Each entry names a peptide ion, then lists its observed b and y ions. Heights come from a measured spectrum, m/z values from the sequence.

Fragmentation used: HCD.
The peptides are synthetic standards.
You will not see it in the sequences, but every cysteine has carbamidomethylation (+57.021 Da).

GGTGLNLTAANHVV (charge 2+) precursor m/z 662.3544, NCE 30
BEGIN PEAKS
    [118.09, 2%] <y1>
    [216.10, 12%] <b3>
    [217.15, 6%] <y2>
    [273.12, 21%] <b4>
    [354.21, 23%] <y3>
    [386.20, 28%] <b5>
    [468.26, 18%] <y4>
    [500.25, 9%] <b6>
    [539.29, 28%] <y5>
    [554.28, 4%] <b12^2+>
    [603.81, 3%] <b13^2+>
    [605.33, 2%] <y12^2+>
    [610.33, 47%] <y6>
    [613.33, 17%] <b7>
    [711.38, 100%] <y7>
    [714.38, 4%] <b8>
    [785.42, 2%] <b9>
    [824.46, 51%] <y8>
    [938.51, 91%] <y9>
    [970.50, 2%] <b11>
    [1051.59, 13%] <y10>
    [1107.55, 2%] <b12>
    [1108.61, 13%] <y11>
END PEAKS

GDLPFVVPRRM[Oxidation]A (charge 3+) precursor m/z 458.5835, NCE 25
BEGIN PEAKS
    [173.06, 2%] <b2>
    [286.14, 3%] <b3>
    [422.74, 3%] <y7^2+>
    [496.28, 15%] <y8^2+>
    [544.81, 100%] <y9^2+>
    [601.35, 9%] <y10^2+>
END PEAKS

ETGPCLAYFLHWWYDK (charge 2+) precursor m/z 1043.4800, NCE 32
BEGIN PEAKS
    [147.11, 22%] <y1>
    [262.14, 48%] <y2>
    [425.20, 55%] <y3>
    [611.28, 60%] <y4>
    [729.32, 6%] <b7>
    [797.36, 71%] <y5>
    [899.92, 35%] <y13^2+>
    [928.43, 45%] <y14^2+>
    [934.42, 78%] <y6>
    [978.96, 6%] <y15^2+>
    [1047.50, 41%] <y7>
    [1194.57, 59%] <y8>
    [1289.60, 16%] <b11>
    [1357.64, 85%] <y9>
    [1428.67, 100%] <y10>
    [1475.68, 6%] <b12>
    [1541.76, 33%] <y11>
END PEAKS

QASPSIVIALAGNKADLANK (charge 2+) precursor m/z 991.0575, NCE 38
BEGIN PEAKS
    [147.11, 19%] <y1>
    [200.10, 100%] <b2>
    [261.16, 65%] <y2>
    [287.14, 69%] <b3>
    [332.19, 47%] <y3>
    [445.28, 47%] <y4>
    [471.22, 7%] <b5>
    [560.30, 35%] <y5>
    [584.30, 18%] <b6>
    [631.34, 48%] <y6>
    [683.37, 18%] <b7>
    [759.44, 34%] <y7>
    [873.48, 18%] <y8>
    [930.50, 86%] <y9>
    [1001.54, 88%] <y10>
    [1114.62, 65%] <y11>
    [1185.66, 99%] <y12>
    [1298.74, 63%] <y13>
    [1397.81, 48%] <y14>
END PEAKS